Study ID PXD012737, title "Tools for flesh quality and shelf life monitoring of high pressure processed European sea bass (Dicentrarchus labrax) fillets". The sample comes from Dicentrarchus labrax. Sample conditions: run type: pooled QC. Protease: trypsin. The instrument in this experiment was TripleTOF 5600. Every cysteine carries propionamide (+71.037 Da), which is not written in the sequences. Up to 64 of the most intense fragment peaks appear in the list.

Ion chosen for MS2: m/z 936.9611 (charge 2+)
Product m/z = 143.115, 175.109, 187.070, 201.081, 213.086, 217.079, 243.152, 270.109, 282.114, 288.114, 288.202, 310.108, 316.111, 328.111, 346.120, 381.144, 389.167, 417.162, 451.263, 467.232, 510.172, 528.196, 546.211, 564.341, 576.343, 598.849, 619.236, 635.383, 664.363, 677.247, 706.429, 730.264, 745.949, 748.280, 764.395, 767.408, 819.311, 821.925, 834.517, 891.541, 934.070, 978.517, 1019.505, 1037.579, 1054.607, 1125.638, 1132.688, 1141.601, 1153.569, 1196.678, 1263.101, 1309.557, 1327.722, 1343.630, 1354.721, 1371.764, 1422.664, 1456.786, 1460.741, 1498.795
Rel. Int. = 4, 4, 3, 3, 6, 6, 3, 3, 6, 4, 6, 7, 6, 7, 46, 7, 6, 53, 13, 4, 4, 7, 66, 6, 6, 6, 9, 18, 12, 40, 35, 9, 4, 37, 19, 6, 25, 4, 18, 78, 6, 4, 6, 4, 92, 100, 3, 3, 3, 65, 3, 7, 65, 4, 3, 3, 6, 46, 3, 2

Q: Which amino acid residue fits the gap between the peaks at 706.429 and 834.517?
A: Gap: 128.088 | Match: lysine (K) | Residue mass: 128.095

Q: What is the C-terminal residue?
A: R, arginine.

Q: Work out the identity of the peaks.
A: 288.202 [y2]; 451.263 [y3]; 564.341 [y4]; 635.383 [y5]; 706.429 [y6]; 834.517 [y7]; 891.541 [y8]; 1054.607 [y9]; 1125.638 [y10]; 1196.678 [y11]; 598.849 [y11^2+]; 1327.722 [y12]; 664.363 [y12^2+]; 1456.786 [y13]; 764.395 [y14^2+]; 821.925 [y15^2+]; 346.120 [b3]; 417.162 [b4]; 546.211 [b5]; 677.247 [b6]; 748.280 [b7]; 819.311 [b8]; 1309.557 [b13]; 1422.664 [b14]; 1037.579 [y9-NH3]; 213.086 [b2-H2O]; 328.111 [b3-H2O]; 528.196 [b5-H2O]; 730.264 [b7-H2O]; 389.167 [a4]; 187.070 [int(DA)]

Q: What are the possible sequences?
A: (+42.01)-STDAEMAAYGKAAIYLR [confident]